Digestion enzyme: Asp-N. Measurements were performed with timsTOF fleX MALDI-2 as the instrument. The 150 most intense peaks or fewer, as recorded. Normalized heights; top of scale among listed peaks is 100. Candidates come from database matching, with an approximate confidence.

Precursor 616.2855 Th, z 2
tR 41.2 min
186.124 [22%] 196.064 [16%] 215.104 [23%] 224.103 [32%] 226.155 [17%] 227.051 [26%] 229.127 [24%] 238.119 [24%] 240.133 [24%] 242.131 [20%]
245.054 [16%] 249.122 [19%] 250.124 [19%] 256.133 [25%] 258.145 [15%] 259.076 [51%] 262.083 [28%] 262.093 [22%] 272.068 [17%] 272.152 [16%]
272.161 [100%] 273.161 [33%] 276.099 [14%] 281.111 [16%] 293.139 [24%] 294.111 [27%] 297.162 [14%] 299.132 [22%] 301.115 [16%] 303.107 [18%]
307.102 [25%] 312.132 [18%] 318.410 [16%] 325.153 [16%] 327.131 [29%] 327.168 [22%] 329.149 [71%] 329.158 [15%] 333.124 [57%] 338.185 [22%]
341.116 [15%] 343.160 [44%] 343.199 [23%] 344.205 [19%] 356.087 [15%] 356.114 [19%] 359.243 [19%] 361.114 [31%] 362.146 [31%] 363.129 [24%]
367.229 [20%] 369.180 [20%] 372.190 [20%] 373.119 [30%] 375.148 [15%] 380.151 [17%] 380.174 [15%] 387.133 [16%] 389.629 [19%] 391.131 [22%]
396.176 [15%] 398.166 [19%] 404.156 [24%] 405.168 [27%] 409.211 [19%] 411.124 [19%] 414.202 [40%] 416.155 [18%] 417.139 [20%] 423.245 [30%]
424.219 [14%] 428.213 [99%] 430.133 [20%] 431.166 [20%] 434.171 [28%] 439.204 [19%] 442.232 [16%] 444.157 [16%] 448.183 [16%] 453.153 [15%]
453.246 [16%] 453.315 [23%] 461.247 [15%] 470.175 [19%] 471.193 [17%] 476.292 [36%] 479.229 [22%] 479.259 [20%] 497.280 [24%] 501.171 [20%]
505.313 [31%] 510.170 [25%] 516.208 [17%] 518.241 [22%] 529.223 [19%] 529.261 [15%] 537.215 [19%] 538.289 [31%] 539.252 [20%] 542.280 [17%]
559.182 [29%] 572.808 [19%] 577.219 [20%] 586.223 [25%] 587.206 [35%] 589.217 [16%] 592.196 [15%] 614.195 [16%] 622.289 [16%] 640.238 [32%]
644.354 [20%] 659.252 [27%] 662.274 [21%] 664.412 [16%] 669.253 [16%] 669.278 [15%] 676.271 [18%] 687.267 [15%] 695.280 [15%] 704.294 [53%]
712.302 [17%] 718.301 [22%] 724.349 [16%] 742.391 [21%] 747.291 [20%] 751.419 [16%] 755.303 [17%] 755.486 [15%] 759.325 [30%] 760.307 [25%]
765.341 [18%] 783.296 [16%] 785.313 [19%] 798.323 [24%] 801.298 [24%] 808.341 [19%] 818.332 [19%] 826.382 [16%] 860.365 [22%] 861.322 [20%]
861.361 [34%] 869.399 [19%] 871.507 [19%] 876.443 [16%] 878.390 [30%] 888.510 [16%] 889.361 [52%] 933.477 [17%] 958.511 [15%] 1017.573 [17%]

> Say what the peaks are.
215.104 is b(2); 272.161 is y(3); 329.149 is b(3); 343.199 is y(4); 428.213 is b(4); 539.252 is b(5)-H2O; 687.267 is b(6)-NH3; 704.294 is b(6); 801.298 is b(7)-NH3; 818.332 is b(7); 889.361 is b(8)

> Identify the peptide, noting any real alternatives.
{"DVNVEM(ox)NAAPGV": "99%"}

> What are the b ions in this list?
b2, b3, b4, b6, b7 and b8.

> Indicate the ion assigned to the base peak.
m/z 272.161 represents y(3), namely the last 3 residues (PGV), charge 1+.

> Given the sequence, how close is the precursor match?
Theoretical m/z = 616.2848, thus error = +1.1 ppm.

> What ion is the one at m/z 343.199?
For m/z 343.199, the assignment is y(4): the last 4 residues (APGV), charge 1+.